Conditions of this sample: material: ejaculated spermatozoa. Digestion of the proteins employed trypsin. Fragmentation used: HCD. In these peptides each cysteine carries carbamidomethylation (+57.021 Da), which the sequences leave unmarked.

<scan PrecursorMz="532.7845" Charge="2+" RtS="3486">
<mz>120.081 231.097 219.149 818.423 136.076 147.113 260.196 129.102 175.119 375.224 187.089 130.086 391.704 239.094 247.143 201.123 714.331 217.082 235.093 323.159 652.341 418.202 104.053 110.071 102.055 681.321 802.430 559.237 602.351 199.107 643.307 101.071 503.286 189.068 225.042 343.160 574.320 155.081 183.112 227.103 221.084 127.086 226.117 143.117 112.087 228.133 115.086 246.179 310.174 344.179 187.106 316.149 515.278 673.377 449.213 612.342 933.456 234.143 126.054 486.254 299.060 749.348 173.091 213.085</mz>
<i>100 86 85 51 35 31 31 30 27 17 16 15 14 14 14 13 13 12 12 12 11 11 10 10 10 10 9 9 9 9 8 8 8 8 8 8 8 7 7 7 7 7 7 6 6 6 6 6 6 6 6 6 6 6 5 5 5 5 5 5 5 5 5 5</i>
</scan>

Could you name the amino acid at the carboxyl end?
That is lysine (K).

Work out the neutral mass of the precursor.
That works out to 1063.554 Da: (m/z − 1.00728) × 2.

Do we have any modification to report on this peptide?
Yes, report deamidation on N7.

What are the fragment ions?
{"147.113": "y(1) +K", "260.196": "y(2) +L", "375.224": "y(3) +N[Deamidated]", "503.286": "y(4) +Q", "602.351": "y(5) +V", "818.423": "y(7) +SE", "247.143": "b(2) +FV", "129.102": "y(1)-H2O", "130.086": "y(1)-NH3", "486.254": "y(4)-NH3", "219.149": "a(2)", "316.149": "int. VSE", "343.160": "int. VQN[Deamidated]", "101.071": "imm. Q", "102.055": "imm. E", "120.081": "imm. F"}

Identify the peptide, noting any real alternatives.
{"FVSEVQN[Deamidated]LK": "99%"}

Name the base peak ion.
m/z 120.081 = imm. F; the immonium ion of phenylalanine.